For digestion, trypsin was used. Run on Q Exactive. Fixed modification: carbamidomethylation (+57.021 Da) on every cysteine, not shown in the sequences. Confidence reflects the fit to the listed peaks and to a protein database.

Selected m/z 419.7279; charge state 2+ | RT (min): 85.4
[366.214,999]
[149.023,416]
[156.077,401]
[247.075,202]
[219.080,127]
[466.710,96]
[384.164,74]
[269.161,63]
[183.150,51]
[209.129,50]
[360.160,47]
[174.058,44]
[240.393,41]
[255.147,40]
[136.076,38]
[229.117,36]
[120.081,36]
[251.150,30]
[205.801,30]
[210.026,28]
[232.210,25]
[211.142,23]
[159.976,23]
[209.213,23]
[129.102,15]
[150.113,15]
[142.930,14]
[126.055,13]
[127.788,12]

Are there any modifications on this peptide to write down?
Nope.

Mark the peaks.
- 156.08: y1 +H
- 269.16: y2 +L
- 366.21: y3 +P
- 247.08: b2 +MD
- 360.16: b3 +L
- 251.15: y2-H2O
- 219.08: a2
- 183.15: int(LP-CO)
- 211.14: int(LP)
- 229.12: int(DL)

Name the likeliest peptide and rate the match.
MDLLPLH, probable

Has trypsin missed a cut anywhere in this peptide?
The peptide contains none.